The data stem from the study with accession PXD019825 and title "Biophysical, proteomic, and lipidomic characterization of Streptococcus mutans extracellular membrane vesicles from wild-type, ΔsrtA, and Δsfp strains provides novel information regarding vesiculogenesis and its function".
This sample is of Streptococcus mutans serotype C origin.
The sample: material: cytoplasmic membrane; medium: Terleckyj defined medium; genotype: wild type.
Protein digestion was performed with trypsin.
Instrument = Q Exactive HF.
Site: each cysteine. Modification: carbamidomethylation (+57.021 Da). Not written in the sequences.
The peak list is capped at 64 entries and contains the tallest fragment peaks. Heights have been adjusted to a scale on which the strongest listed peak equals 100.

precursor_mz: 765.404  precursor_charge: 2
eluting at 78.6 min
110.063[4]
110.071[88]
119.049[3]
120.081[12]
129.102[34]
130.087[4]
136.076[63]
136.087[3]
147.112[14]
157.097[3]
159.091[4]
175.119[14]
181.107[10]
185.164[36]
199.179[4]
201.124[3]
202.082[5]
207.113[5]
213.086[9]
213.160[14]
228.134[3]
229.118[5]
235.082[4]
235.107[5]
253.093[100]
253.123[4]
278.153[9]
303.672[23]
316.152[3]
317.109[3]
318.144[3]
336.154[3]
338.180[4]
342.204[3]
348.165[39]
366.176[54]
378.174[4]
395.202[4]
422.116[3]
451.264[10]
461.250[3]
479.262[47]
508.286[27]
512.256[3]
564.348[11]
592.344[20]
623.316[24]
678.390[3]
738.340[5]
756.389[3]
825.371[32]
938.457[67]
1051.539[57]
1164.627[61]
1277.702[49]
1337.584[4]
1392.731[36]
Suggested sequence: HDILILSDDIYGR (0.99)
Modifications: none
Elemental formula: C68H108N18O22
Theoretical neutral mass: 1528.7886 Da
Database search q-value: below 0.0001
Protein match: Asparagine--oxo-acid transaminase (aspB, Q8DTM1)
Observed mass: 1528.793 Da
Residues whose order the peaks leave open: Y11-G12
Interpreted peaks:
- b2, 253.093
- Imm-H, 110.071
- y8, 938.457
- Imm-Y, 136.076
- y10, 1164.627
- y9, 1051.539
- b3, 366.176
- y11, 1277.702
- b4, 479.262
- b3-H2O, 348.165
- y12, 1392.731
- y7, 825.371
- y4, 508.286
- y5, 623.316
- b5, 592.344
- y1, 175.119
- a5, 564.348
- a4, 451.264
- internal-DI, 229.118
- y6, 738.340
- y3, 395.202
- b2-H2O, 235.082
- y3-NH3, 378.174
- a3, 338.180
- internal-LS, 201.124
- internal-DIL, 342.204
- p-H2O²⁺, 756.389
- b4-H2O, 461.250
- internal-LSD, 316.152